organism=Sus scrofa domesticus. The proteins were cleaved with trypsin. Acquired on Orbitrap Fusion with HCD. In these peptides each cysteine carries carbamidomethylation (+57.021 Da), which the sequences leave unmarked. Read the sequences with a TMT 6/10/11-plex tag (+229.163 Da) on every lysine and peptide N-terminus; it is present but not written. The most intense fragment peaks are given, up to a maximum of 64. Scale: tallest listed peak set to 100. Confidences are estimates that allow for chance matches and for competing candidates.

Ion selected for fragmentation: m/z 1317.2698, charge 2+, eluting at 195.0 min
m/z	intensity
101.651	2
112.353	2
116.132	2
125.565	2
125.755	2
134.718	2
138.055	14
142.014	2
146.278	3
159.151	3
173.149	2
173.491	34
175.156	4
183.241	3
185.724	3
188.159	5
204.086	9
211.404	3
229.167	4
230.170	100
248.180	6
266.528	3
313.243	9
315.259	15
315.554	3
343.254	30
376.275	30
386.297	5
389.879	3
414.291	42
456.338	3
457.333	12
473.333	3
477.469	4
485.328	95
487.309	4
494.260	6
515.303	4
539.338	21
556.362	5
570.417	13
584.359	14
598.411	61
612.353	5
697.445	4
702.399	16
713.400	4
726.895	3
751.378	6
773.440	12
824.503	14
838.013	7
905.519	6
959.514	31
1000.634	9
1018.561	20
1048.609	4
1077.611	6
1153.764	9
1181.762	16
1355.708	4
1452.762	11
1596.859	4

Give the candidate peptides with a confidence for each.
#1 LAALPEKPPAIDWAYYK (confidence 99%)

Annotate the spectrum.
230.170: whole tag
315.259: a(1)
343.254: b(1)
376.275: y(1)
386.297: a(2)
414.291: b(2)
457.333: a(3)
485.328: b(3)
487.309: internal-EK
494.260: internal-PPAID
539.338: y(2)
570.417: a(4)
584.359: internal-PEK
598.411: b(4)
697.445: internal-LPEK
702.399: y(3)
726.895: y(10)^2
773.440: y(4)
824.503: b(6)
838.013: b(12)^2
905.519: y(11)^2
959.514: y(5)
1018.561: y(13)^2
1153.764: a(7)
1181.762: b(7)
1355.708: y(9)
1452.762: y(10)

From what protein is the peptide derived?
ATP synthase peripheral stalk subunit d, mitochondrial (ATP5PD, A0A8D0MU98), residues 52 to 68; the same sequence is also encoded elsewhere (other genes: 1).

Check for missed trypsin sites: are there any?
No, none.

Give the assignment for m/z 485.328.
m/z 485.328 is identified as b(3), representing the first 3 residues (LAA), charge 1+.